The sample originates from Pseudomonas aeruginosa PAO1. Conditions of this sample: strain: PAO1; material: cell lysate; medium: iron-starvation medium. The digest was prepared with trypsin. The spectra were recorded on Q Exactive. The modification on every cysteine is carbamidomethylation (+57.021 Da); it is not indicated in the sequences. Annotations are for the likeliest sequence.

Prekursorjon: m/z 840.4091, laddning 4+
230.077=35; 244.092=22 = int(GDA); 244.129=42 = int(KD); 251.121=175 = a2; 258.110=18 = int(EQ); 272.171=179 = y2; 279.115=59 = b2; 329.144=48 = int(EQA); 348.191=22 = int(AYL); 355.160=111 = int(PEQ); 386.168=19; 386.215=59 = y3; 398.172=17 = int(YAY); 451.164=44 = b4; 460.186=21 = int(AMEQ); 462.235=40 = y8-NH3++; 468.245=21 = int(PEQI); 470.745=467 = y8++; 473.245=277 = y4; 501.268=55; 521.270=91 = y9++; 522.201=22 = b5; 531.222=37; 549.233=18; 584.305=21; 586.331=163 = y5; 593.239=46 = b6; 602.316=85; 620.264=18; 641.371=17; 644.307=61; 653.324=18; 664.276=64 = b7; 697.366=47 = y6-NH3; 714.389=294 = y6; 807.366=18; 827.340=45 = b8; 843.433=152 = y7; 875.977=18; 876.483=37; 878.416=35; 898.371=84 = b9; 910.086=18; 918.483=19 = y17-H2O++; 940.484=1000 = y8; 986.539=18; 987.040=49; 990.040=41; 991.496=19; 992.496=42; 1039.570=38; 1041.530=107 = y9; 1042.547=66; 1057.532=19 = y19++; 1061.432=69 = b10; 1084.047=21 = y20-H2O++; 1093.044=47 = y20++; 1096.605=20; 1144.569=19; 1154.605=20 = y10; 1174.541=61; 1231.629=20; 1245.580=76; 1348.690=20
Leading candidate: FMGDAAAYAYLAMEQAIKDSGLTPEQISNPR, very strong, 99%
Theoretical neutral mass: 3357.6010 Da; Error: +1.9 ppm; Bond coverage: 19 of 30; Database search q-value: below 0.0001; From protein: 3-oxoacyl-[acyl-carrier-protein] synthase 1 (fabB, Q02K94); Species: Pseudomonas aeruginosa